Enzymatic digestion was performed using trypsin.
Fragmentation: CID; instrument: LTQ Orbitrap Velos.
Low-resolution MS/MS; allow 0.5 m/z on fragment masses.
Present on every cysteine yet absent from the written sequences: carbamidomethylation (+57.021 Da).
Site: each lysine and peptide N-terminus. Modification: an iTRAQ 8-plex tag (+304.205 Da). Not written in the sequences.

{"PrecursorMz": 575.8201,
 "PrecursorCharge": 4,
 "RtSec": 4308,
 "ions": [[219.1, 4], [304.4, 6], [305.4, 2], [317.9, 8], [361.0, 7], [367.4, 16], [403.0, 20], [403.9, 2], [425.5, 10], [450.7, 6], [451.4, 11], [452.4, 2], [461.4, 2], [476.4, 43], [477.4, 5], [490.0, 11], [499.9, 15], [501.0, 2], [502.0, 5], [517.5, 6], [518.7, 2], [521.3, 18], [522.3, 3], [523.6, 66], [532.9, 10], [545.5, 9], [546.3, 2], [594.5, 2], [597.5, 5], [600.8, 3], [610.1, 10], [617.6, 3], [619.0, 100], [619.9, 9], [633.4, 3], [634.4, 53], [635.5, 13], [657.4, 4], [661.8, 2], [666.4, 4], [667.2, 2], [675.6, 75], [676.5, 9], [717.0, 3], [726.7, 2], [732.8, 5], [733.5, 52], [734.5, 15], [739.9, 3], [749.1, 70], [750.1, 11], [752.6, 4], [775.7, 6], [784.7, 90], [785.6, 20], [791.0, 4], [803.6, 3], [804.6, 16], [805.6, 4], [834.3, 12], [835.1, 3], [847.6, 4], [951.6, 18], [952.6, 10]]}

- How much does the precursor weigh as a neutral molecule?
  2299.251 Da, calculated as (m/z − 1.00728) × 4.

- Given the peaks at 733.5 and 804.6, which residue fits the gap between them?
  The spacing of 71.1 matches alanine (A), whose residue mass is 71.0.

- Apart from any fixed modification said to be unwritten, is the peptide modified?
  Modified: yes (oxidation on M6).

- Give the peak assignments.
  451.4: y1
304.4: y2++
425.5: y4++
490.0: y5++
619.0: y7++
675.6: y8++
749.1: y9++
499.9: y9+++
784.7: y10++
523.6: y10+++
834.3: y11++
521.3: b2
634.4: b3
733.5: b4
367.4: b4++
804.6: b5
403.0: b5++
951.6: b6
476.4: b6++
532.9: b7++
597.5: b8++
791.0: b11++
847.6: b12++
610.1: y7-H2O++
452.4: y1 isotope
522.3: b2 isotope
635.5: b3 isotope
734.5: b4 isotope
805.6: b5 isotope
952.6: b6 isotope

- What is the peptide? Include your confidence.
  SELVAM(ox)LEEEELRK
Est. probability: 0.99
Also possible: none in contention

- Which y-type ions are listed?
  y1, y2, y4, y5, y7, y8, y9, y10 and y11.

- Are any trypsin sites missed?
  It contains 1, located after R13.